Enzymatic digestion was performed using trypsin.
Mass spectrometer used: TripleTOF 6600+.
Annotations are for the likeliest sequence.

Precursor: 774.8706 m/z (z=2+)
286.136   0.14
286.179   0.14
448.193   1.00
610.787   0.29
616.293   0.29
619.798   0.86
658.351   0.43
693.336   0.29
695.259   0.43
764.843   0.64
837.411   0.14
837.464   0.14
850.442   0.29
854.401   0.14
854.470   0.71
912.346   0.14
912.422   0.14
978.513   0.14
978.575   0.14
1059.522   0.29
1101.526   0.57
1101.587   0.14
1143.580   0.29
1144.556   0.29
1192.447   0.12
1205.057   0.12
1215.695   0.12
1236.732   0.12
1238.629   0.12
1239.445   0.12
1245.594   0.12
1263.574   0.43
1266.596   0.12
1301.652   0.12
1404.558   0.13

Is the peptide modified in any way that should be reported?
Yep: carbamidomethylation on C5.

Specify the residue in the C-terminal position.
R, that is, arginine.

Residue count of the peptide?
It has 13 residues.

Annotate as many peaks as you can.
b3 = 448.193, y11-H2O++ = 610.787, y11++ = 619.798, y6 = 658.351, y12++ = 693.336, b5 = 695.259, y8 = 854.470, y10 = 1101.526

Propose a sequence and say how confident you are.
* YFHSC(+57.02)PVPSAVER (0.99)

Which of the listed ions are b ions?
b3 and b5.

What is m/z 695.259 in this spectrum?
The ion at m/z 695.259 is b5, corresponding to the first 5 residues (YFHSC), charge 1+.